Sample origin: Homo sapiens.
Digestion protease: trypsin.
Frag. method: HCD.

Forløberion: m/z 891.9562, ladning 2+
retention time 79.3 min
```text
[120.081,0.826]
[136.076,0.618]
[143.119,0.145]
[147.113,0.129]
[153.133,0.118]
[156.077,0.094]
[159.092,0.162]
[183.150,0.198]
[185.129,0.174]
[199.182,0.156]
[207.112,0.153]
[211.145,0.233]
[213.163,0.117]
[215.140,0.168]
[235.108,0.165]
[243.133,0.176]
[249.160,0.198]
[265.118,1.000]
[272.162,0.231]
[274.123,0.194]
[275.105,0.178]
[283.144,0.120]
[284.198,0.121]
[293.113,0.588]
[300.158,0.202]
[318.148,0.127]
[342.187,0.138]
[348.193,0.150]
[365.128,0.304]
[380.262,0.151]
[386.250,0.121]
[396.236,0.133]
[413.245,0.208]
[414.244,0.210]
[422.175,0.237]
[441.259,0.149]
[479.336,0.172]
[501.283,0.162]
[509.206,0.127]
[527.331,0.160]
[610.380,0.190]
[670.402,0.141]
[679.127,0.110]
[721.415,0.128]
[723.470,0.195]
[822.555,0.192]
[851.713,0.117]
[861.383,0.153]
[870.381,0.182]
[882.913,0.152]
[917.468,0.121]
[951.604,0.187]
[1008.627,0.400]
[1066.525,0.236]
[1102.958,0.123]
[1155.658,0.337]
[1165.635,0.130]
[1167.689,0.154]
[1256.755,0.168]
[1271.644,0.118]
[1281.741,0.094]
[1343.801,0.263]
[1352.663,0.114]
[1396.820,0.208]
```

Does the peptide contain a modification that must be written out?
Yes, report a heavy SILAC label on K15.

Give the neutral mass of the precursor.
Take the m/z, subtract 1.00728, multiply what remains by 2, and you get 1781.898 Da.

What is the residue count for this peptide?
Residue count: 15.

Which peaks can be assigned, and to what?
153.133 is y1, 380.262 is y3, 479.336 is y4, 610.380 is y5, 723.470 is y6, 1155.658 is y10, 293.113 is b2, 275.105 is b2-18, 422.175 is b3-18, 509.206 is b4-18, 265.118 is a2, 120.081 is Imm-F, 136.076 is Imm-Y

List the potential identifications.
* EYFSTFGEVLMVQVK(+6.02), probability 99%

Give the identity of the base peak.
The ion a2 gives the peak at m/z 265.118; it corresponds to the first 2 residues (EY), charge 1+, minus CO.

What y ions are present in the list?
y1, y3, y4, y5, y6 and y10.

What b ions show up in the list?
b2.